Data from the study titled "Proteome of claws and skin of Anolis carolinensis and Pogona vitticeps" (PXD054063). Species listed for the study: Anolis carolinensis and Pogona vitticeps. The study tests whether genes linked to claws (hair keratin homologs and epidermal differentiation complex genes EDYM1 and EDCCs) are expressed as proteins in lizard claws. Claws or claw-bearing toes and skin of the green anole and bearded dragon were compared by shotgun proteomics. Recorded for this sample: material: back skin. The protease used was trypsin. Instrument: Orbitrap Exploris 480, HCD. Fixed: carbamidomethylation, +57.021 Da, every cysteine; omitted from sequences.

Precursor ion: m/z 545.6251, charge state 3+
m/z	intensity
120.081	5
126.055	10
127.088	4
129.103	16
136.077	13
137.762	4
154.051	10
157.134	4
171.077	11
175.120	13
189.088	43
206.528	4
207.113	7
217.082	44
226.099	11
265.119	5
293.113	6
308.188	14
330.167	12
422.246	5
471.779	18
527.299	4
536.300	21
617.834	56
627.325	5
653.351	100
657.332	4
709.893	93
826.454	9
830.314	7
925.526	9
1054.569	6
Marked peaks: 175.12 y1, 308.19 y5++, 422.25 y7++, 471.78 y8++, 536.30 y9++, 617.83 y10++, 653.35 y11++, 709.89 y12++, 217.08 b2, 330.17 b3, 826.45 y7-NH3, 925.53 y8-NH3, 1054.57 y9-NH3, 527.30 y9-H2O++, 189.09 a2, 265.12 int YE-CO, 293.11 int YE, 136.08 immonium Y
Leading candidate: SELAYEVLDRGQVR
Chance of being right: 99%
Molecular formula: C70H115N21O24; Theoretical neutral mass: 1633.8424 Da; Backbone bonds with an ion: 8 of 13; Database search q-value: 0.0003; From protein: Myomesin-2 (MYOM2, A0A6J0SPQ0); Protein positions: 1012-1025